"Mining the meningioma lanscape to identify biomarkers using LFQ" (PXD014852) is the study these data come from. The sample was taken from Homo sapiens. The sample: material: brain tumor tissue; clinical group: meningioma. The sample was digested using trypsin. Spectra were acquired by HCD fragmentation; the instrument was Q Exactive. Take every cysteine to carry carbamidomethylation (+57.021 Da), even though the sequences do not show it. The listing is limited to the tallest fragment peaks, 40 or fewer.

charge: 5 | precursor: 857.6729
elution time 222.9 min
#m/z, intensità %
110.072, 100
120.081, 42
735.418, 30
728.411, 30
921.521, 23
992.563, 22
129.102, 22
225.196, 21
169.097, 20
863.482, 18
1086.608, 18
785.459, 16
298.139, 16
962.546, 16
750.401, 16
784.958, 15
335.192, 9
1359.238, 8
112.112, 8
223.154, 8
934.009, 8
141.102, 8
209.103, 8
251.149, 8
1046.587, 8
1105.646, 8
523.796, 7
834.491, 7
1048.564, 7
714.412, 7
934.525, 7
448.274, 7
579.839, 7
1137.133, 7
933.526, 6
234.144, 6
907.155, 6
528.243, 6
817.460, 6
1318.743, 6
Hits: {"(+26.02)-LLSHCLLVTLAAHLPAEFTPAVHASLDKFLASVSTVLTSK": "speculative, 30%"}
Observed mass: 4283.328 Da
Annotation:
y2 234.144
y3 335.192
y4 448.274
y7 735.418
y8 834.491
y9 921.521
y10 992.563
y11 1105.646
b6 750.401
b7 863.482
b8 962.546
b12 1318.743
b13^2 728.411
b14^2 784.958
b17^2 933.526
y1-H2O 129.102
y8-NH3 817.460
b10-H2O^2 579.839
b19-H2O^2 1048.564
a1 112.112
a2 225.196
internal-PA-CO 141.102
internal-PA 169.097
internal-AH 209.103
internal-HL-CO 223.154
internal-HL 251.149
internal-PAE 298.139
imm(H) 110.072
imm(F) 120.081
b14^2 13C 785.459